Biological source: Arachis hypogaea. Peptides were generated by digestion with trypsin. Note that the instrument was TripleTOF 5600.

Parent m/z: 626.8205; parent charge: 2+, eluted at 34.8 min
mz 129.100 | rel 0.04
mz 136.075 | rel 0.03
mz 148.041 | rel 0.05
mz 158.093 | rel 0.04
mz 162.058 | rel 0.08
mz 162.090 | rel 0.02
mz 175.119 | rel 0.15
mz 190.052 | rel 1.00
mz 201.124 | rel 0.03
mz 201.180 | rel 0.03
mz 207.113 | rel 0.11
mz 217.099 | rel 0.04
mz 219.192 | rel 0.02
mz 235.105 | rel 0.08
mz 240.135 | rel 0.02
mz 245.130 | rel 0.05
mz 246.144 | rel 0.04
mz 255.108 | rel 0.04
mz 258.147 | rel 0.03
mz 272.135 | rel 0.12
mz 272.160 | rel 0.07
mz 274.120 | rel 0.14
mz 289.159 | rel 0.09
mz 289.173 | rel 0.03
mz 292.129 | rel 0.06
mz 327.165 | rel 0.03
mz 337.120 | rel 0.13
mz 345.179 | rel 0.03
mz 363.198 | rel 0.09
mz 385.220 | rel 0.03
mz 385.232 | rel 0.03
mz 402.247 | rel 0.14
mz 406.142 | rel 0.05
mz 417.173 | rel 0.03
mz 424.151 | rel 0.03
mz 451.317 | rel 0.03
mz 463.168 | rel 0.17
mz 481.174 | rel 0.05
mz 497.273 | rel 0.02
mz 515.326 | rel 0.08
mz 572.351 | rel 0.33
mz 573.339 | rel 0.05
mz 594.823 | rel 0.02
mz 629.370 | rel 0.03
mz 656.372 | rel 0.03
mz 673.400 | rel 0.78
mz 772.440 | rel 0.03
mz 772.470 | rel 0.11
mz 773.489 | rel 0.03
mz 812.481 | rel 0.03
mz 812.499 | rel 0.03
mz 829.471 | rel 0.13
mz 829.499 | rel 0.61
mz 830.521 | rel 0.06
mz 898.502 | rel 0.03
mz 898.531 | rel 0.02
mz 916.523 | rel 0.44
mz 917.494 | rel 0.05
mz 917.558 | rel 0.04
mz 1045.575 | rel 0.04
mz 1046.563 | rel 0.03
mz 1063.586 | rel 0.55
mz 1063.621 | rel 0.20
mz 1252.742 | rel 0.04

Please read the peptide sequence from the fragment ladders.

At charge 2+, a precursor m/z of 626.8205 gives a neutral mass of 1251.626 Da.

Here is the y series, read from the C-terminus and starting from water plus a proton (19.018):
y1 175.119: +156.101 = R
y2 289.159: +114.040 = N
y3 402.247: +113.088 = L/I
y4 515.326: +113.079 = L/I
y5 572.351: +57.025 = G
y6 673.400: +101.049 = T
y7 772.470: +99.070 = V
y8 829.499: +57.029 = G
y9 916.523: +87.024 = S
y10 1063.586: +147.063 = F
Subtract the last y ion from the whole peptide (MH+): 189.05 = M(+15.99) with the terminal +42.01

b series (read from the N-terminus; start 1.007, a proton):
b1 190.052: +189.045 = M(+15.99) with the terminal +42.01
b2 337.120: +147.068 = F
b3 424.151: +87.031 = S
b4 481.174: +57.023 = G

The spectrum matches [+42.0106]-M[+15.9949]FSGVTGLINR, whose calculated mass is 1251.628 Da. Telling L from I takes more than these masses.

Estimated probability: 0.99
Fragment annotation:
- y1-NH3, 158.09
- a1, 162.06
- y1, 175.12
- b1, 190.05
- internal VT, 201.12
- internal FS-CO, 207.11
- internal FS-H2O, 217.10
- internal FS, 235.11
- y2-NH3, 272.14
- internal TGL, 272.16
- internal FSG-H2O, 274.12
- y2, 289.16
- internal FSG, 292.13
- b2, 337.12
- internal SGVT, 345.18
- y3-NH3, 385.22
- y3, 402.25
- b3-H2O, 406.14
- b3, 424.15
- b4-H2O, 463.17
- b4, 481.17
- y4, 515.33
- y5, 572.35
- precursor-CH4SO(2+), 594.82
- y6-NH3, 656.37
- y6, 673.40
- y7, 772.47
- y8, 829.50
- y9-H2O, 898.50
- y9, 916.52
- y10-H2O, 1045.58
- y10-NH3, 1046.56
- y10, 1063.59